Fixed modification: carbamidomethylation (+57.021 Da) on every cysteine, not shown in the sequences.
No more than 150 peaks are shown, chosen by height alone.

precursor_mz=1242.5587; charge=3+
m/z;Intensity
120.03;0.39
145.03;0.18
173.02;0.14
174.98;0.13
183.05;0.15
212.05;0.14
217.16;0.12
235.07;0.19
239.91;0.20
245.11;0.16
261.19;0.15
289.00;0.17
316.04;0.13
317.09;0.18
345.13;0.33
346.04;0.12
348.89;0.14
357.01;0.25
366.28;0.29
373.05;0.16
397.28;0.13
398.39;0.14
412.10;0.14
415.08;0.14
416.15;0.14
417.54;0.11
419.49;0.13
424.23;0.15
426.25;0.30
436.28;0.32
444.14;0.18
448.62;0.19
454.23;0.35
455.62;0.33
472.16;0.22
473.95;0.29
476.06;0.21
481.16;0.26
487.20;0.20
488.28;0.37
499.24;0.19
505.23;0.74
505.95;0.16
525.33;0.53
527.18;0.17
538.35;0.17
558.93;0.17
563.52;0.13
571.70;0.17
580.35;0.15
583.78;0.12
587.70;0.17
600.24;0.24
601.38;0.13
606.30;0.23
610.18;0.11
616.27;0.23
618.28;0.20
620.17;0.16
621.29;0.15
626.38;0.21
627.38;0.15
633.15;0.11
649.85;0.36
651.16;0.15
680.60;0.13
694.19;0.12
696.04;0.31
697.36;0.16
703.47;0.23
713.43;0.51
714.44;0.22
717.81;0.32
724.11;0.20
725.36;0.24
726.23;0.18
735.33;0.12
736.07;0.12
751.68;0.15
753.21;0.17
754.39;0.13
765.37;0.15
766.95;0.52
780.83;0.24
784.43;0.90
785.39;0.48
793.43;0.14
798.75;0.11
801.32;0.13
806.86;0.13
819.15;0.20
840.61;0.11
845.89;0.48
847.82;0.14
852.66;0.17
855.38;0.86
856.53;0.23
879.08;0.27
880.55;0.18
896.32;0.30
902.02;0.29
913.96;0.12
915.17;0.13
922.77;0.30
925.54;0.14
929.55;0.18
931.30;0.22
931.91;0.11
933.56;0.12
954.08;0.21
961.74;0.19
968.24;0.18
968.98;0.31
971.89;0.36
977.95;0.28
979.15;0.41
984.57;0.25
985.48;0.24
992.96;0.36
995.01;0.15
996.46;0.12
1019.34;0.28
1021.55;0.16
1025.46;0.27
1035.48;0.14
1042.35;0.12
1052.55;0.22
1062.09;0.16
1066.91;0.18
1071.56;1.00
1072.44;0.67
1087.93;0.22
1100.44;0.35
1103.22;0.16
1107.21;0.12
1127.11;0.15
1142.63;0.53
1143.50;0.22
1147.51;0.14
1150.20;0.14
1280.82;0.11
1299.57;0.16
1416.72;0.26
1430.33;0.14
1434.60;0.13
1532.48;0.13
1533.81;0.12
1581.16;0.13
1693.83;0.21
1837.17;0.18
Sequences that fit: unknown
Measured neutral mass: 3724.654 Da

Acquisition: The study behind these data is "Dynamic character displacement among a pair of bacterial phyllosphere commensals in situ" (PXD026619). The study covers Rhizobium sp. Leaf68 and Sphingomonas sp. Leaf257. Cell pellets lysed in urea with sonication, reduced, alkylated, trypsin digested, C18 desalted; analysed by nanoUPLC on Orbitrap Fusion Tribrid, 3% ACN/0.1% FA resolubilization. The enzyme used for digestion was trypsin. The fragmentation method was HCD, and the measurements were made on Orbitrap Fusion. The fragment scans are low resolution (about ±0.5 m/z).